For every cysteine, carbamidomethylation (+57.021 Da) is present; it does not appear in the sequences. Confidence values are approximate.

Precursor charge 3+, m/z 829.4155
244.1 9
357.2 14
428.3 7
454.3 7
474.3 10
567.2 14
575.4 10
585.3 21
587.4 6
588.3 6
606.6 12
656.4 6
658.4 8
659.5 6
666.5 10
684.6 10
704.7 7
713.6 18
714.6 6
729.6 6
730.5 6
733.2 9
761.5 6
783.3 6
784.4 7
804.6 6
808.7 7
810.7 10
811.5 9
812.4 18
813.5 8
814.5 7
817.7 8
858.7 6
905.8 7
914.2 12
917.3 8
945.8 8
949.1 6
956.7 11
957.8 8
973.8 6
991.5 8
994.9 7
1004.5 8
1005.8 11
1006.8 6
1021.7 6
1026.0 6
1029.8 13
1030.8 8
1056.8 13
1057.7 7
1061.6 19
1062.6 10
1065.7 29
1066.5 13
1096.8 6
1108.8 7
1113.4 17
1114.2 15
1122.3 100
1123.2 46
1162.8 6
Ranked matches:
  HDAIQFAWELLTGENWFALPK (confidence 99%)
Bonds covered: 10 of 20
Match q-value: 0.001
Order not fixed by the main ion series: H1-A7, W8-L10, E14-N15, P20-K21
Fragment assignments: 244.1 [y(2)]; 357.2 [y(3)]; 428.3 [y(4)]; 575.4 [y(5)]; 761.5 [y(6)]; 1004.5 [y(8)]; 1061.6 [y(9)]; 1162.8 [y(10)]; 783.3 [b(7)]; 606.6 [b(10)(2+)]; 713.6 [b(12)(2+)]; 956.7 [b(16)(2+)]; 1065.7 [b(18)(2+)]; 1122.3 [b(19)(2+)]; 1056.8 [b(18)-H2O(2+)]; 733.2 [b(13)-H2O(2+) or b(13)-NH3(2+)]; 1113.4 [b(19)-H2O(2+) or b(19)-NH3(2+)]; 1062.6 [y(9)+i]

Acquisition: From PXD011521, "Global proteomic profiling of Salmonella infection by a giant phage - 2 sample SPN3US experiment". The study profiles the proteome of Salmonella enterica serovar Typhimurium cells infected with the giant phage SPN3US. It compares them with an uninfected culture at 20 minutes post infection. Each sample's gel lane was cut into six slices that were analysed separately. Proteins were cut into peptides with trypsin. The mass spectrometer used for acquisition was LTQ Orbitrap Velos. Fragment masses are of low resolution, good to about 0.5 m/z.